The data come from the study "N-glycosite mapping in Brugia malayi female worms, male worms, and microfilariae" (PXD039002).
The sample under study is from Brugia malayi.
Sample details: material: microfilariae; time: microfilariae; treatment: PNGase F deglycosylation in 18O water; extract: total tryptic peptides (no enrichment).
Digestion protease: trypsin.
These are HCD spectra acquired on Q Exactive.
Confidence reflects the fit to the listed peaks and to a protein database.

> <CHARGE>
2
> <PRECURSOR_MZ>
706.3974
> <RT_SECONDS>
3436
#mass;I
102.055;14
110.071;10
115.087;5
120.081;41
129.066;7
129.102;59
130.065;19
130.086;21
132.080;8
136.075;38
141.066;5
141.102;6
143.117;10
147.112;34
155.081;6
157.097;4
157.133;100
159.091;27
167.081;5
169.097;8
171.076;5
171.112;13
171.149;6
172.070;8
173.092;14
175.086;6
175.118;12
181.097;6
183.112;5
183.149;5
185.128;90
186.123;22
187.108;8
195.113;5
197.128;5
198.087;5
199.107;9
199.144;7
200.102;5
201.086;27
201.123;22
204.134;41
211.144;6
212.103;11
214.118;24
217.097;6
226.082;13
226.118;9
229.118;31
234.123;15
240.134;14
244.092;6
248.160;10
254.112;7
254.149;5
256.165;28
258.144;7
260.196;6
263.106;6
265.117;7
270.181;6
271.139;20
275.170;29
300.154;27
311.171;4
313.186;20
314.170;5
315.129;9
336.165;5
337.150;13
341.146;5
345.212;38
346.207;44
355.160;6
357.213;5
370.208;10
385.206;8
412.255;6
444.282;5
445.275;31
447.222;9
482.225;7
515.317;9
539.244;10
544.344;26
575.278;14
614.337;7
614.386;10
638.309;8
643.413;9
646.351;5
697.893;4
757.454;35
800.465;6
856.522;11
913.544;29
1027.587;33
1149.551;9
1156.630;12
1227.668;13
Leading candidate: ALAENGVNVVVAAGK
Estimated confidence: secure
Other contenders: none found
Precursor error: -2.0 ppm | Bonds covered: 13 of 14 | From protein: T-complex protein 1 subunit theta (bma-cct-8, A0A0J9Y538) | Position in protein: 282-296 | Species: Brugia malayi | Measured neutral mass: 1410.780 Da
Fragment matches:
- E immonium, 102.06
- internal AG, 129.07
- y1-H2O, 129.10
- y1-NH3, 130.09
- internal VA-CO, 143.12
- y1, 147.11
- internal GV, 157.10
- a2, 157.13
- internal VA, 171.11
- internal VV-CO, 171.15
- internal NG, 172.07
- internal AE-CO, 173.09
- b2, 185.13
- y2-H2O, 186.12
- y2-NH3, 187.11
- internal VV, 199.14
- internal AAG, 200.10
- internal AE, 201.09
- y2, 204.13
- internal VN, 214.12
- internal EN-H2O, 226.08
- internal EN, 244.09
- b3, 256.17
- y3-NH3, 258.14
- internal VVA, 270.18
- internal NGV, 271.14
- y3, 275.17
- internal VNV, 313.19
- internal LAE, 314.17
- internal AEN, 315.13
- y4, 346.21
- a4, 357.21
- internal GVNV, 370.21
- b4, 385.21
- internal VNVV, 412.26
- y5, 445.28
- b5-NH3, 482.23
- b6-NH3, 539.24
- y6, 544.34
- y13++, 614.34
- b7-NH3, 638.31
- y7, 643.41
- y8, 757.45
- y9, 856.52
- y10, 913.54
- y11, 1027.59
- y12, 1156.63
- y13, 1227.67